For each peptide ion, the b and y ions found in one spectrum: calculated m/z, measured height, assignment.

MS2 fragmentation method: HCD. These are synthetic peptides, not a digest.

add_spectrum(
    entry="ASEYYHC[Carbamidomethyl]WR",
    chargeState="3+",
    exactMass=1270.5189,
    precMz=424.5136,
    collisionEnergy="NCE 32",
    msms=[
    (159.076,160,"b2"),
    (175.119,240,"y1"),
    (329.648,750,"y4²⁺"),
    (361.198,290,"y2"),
    (411.179,330,"y5²⁺"),
    (492.711,290,"y6²⁺"),
    (521.229,940,"y3"),
    (557.232,70,"y7²⁺"),
    (600.748,170,"y8²⁺"),
    (658.288,1000,"y4"),
    (821.351,570,"y5"),
    (984.414,230,"y6")
]
)

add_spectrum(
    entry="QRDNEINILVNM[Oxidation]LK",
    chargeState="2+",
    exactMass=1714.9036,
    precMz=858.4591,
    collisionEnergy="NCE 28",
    msms=[
    (521.275,667,"y4"),
    (620.344,333,"y5"),
    (728.864,667,"b12²⁺"),
    (733.428,333,"y6"),
    (983.490,667,"b8"),
    (1096.575,667,"b9"),
    (1195.643,1000,"b10")
]
)

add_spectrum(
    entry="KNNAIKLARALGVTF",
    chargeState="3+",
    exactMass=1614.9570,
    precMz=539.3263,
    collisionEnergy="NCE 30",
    msms=[
    (166.086,770,"y1"),
    (267.134,400,"y2"),
    (428.225,30,"b4"),
    (541.309,50,"b5"),
    (597.378,90,"b11²⁺"),
    (625.888,270,"b12²⁺"),
    (669.404,40,"b6"),
    (675.422,1000,"b13²⁺"),
    (725.946,590,"b14²⁺"),
    (744.438,40,"y14²⁺"),
    (782.488,30,"b7"),
    (834.483,30,"y8")
]
)

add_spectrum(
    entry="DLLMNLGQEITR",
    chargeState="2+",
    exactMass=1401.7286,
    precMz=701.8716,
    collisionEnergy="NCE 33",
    msms=[
    (175.119,140,"y1"),
    (229.118,980,"b2"),
    (276.167,130,"y2"),
    (342.202,510,"b3"),
    (389.251,110,"y3"),
    (473.243,30,"b4"),
    (518.293,120,"y4"),
    (531.274,20,"y9²⁺"),
    (587.286,40,"b5"),
    (646.352,110,"y5"),
    (700.370,60,"b6"),
    (703.373,1000,"y6"),
    (816.457,380,"y7"),
    (930.500,770,"y8"),
    (1061.541,580,"y9"),
    (1174.625,120,"y10")
]
)

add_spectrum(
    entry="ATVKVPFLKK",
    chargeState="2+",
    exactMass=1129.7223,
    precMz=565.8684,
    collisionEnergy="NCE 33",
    msms=[
    (147.113,340,"y1"),
    (173.092,200,"b2"),
    (272.160,30,"b3"),
    (275.208,300,"y2"),
    (298.692,20,"b6²⁺"),
    (388.292,100,"y3"),
    (400.255,130,"b4"),
    (430.292,100,"y7²⁺"),
    (479.826,110,"y8²⁺"),
    (492.816,10,"b9²⁺"),
    (499.324,390,"b5"),
    (530.350,120,"y9²⁺"),
    (535.360,80,"y4"),
    (596.377,40,"b6"),
    (632.413,1000,"y5"),
    (731.481,520,"y6"),
    (743.445,110,"b7"),
    (856.529,180,"b8"),
    (859.576,450,"y7"),
    (958.645,180,"y8"),
    (984.624,40,"b9")
]
)

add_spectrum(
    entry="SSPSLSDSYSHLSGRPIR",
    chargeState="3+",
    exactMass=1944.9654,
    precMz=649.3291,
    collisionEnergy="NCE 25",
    msms=[
    (175.071,136,"b2"),
    (636.844,136,"y11²⁺"),
    (694.357,182,"y12²⁺"),
    (737.873,728,"y13²⁺"),
    (794.416,318,"y14²⁺"),
    (837.932,409,"y15²⁺"),
    (886.458,1000,"y16²⁺")
]
)